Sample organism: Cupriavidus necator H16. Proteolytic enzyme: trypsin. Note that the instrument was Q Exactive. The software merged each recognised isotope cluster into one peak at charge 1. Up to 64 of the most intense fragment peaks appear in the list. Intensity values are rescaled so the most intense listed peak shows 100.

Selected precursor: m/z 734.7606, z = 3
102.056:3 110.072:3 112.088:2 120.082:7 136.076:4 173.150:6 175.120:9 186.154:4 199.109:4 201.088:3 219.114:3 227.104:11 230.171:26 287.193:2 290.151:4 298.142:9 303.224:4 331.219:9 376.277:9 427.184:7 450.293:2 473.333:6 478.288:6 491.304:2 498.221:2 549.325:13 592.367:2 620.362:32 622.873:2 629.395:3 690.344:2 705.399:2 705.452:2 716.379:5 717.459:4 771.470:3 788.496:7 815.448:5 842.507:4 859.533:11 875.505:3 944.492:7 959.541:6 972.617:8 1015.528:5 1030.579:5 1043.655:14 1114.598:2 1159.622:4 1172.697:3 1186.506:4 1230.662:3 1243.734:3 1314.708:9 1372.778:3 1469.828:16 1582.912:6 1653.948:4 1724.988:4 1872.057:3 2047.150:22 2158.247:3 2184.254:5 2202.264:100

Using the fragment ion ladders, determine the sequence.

A precursor at m/z 734.7606 with charge 3+ means a neutral mass of 2201.260 Da.

The y series is read from the C-terminus and starts from water plus a proton (19.018):
y1 175.120: +156.102 = R
y? 717.459: +542.339 = a stretch of undetermined residues
y? 788.496: +71.037 = A
y? 859.533: +71.037 = A
y? 972.617: +113.084 = L/I
y? 1043.655: +71.038 = A
y? 1172.697: +129.042 = E
y? 1243.734: +71.037 = A
y? 1372.778: +129.044 = E
y? 1469.828: +97.050 = P
y? 1582.912: +113.084 = L/I
y? 1653.948: +71.036 = A
y? 1724.988: +71.040 = A
y? 1872.057: +147.069 = F
MH+ minus the last y ion: 330.21 = T with the terminal +229.16

b ions: N-terminus first, starting mass one proton (1.007):
b1 331.219: +330.212 = T with the terminal +229.16
b2 478.288: +147.069 = F
b3 549.325: +71.037 = A
b4 620.362: +71.037 = A
b? 959.541: +339.179 = a stretch of undetermined residues
b? 1030.579: +71.038 = A
b? 1159.622: +129.043 = E
b? 1230.662: +71.040 = A

Result: [TMT6plex]-TFAALPEAEALAA(542.339 Da)R, incomplete where a mass is shown. Mass does not tell L from I, so L stands for either.

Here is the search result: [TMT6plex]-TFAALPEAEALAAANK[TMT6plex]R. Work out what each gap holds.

- ANK[TMT6plex]: calculated 542.338, observed 542.339
Total: 2201.257 Da calculated, 2201.260 Da from the precursor.

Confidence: confident
Fragment matches:
| m/z | ion |
|---|---|
| 102.056 | imm. E |
| 112.088 | imm. R-NH3 |
| 120.082 | imm. F |
| 175.120 | y1 |
| 230.171 | whole tag |
| 290.151 | internal FAA |
| 298.142 | internal PEA |
| 303.224 | a1 |
| 331.219 | b1 |
| 427.184 | internal PEAE |
| 450.293 | a2 |
| 478.288 | b2 |
| 498.221 | internal PEAEA |
| 549.325 | b3 |
| 592.367 | a4 |
| 620.362 | b4 |
| 629.395 | y3-NH3 |
| 717.459 | y4 |
| 771.470 | y5-NH3 |
| 788.496 | y5 |
| 842.507 | y6-NH3 |
| 859.533 | y6 |
| 959.541 | b7 |
| 972.617 | y7 |
| 1030.579 | b8 |
| 1043.655 | y8 |
| 1159.622 | b9 |
| 1172.697 | y9 |
| 1230.662 | b10 |
| 1243.734 | y10 |
| 1372.778 | y11 |
| 1469.828 | y12 |
| 1582.912 | y13 |
| 1653.948 | y14 |
| 1724.988 | y15 |
| 1872.057 | y16 |
| 2202.264 | prec |